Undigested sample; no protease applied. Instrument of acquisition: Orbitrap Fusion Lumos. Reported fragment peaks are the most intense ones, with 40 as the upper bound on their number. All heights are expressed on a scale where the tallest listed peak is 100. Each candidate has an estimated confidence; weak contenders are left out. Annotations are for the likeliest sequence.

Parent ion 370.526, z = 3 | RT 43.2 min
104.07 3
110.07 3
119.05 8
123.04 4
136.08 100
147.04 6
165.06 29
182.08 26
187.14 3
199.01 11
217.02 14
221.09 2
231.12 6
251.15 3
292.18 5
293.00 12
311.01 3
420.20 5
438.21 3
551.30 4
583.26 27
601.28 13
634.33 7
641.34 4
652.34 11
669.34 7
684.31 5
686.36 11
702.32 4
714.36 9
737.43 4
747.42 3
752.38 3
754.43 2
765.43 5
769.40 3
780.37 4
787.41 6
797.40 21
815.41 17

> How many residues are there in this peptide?
9 residues.

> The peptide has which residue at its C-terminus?
Tyrosine [Y].

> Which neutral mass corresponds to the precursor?
Computed: 1108.556 Da. Method: (m/z − 1.00728) × 3.

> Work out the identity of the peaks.
182.08: y1 +Y
221.09: b2 +YG
601.28: b5 +DKH
714.36: b6 +I
815.41: b7 +T
583.26: b5-H2O
797.40: b7-H2O
686.36: a6
787.41: a7
251.15: internal-HI
438.21: internal-GDKH
110.07: immonium H
136.08: immonium Y

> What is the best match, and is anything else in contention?
YGDKHITLY [high, 99%]